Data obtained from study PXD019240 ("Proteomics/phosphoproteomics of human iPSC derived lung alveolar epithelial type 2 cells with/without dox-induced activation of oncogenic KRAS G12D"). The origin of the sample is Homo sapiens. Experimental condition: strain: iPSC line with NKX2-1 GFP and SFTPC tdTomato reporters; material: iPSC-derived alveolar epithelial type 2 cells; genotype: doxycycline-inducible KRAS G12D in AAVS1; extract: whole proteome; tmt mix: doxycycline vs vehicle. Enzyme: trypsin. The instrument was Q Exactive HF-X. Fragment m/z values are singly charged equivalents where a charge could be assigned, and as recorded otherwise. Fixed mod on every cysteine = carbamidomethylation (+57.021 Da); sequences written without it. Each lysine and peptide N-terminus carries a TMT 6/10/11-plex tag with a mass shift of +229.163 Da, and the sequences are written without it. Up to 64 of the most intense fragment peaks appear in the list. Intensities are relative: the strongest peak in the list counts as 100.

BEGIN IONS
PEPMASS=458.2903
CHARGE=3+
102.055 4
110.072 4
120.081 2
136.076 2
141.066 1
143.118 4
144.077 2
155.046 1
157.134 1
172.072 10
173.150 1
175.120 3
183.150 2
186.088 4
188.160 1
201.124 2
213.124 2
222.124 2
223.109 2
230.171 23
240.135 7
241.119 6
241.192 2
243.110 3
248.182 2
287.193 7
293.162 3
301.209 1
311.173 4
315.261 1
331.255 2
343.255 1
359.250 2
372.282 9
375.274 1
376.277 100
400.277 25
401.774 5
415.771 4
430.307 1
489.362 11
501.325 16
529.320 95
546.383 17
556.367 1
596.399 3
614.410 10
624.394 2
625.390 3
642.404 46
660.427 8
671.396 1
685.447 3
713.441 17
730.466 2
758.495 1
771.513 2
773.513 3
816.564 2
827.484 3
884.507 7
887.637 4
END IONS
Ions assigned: 376.28 is y1+ | 529.32 is b3+ | 642.40 is b4+ | 400.28 is b2+ | 230.17 is whole tag | 713.44 is b5+ | 546.38 is y3+ | 501.33 is a3+ | 489.36 is y2+ | 172.07 is NG internal | 614.41 is a4+ | 372.28 is a2+ | 660.43 is y4+ | 287.19 is b1+ | 884.51 is b7+ | 102.06 is E immonium | 186.09 is AN internal | 243.11 is ANG internal | 685.45 is a5+ | 827.48 is b6+ | 144.08 is NG-CO internal | 359.25 is y1-NH3+ | 624.39 is b4-H2O+
Best candidate: GLELANGIK - 0.99
Precursor error: -0.1 ppm
Explained intensity: 82%
From protein: Insulin-degrading enzyme (IDE, P14735)
Position in protein: 66-74
Species: Homo sapiens